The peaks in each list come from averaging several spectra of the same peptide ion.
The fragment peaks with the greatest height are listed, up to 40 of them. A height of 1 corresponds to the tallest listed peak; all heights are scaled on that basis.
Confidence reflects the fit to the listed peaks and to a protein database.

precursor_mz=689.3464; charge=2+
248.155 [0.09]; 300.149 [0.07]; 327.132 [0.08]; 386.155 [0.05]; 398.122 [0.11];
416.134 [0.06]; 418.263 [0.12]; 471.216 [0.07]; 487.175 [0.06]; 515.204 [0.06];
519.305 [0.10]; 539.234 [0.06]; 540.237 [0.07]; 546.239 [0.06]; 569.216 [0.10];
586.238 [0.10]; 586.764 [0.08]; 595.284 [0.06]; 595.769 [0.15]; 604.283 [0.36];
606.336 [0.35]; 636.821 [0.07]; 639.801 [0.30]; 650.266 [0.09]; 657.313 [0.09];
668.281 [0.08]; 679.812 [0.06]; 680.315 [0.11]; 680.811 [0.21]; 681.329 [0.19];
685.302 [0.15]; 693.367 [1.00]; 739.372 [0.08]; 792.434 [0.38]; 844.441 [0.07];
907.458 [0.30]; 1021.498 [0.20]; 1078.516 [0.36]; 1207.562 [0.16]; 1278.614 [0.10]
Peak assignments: 248.155 -> y2, 300.149 -> b3, 386.155 -> GNDV internal, 416.134 -> EGND internal, 418.263 -> y4, 471.216 -> b5, 519.305 -> y5, 569.216 -> b6-NH3, 586.238 -> b6, 595.284 -> y12-H2O^2, 595.769 -> y12-NH3^2, 604.283 -> y12^2, 606.336 -> y6, 639.801 -> y13^2, 657.313 -> a7, 668.281 -> b7-NH3, 685.302 -> b7, 693.367 -> y7, 792.434 -> y8, 907.458 -> y9, 1021.498 -> y10, 1078.516 -> y11, 1207.562 -> y12
Possible identities:
  VAEGNDVSSTGITK (confidence 0.99)
Modifications: none
Formula: C56H96N16O24
Calculated mass: 1376.6783 Da
Residues the ladder does not order: G11-I12, T13-K14

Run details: The sample derives from Zea mays. Fragmentation = CID.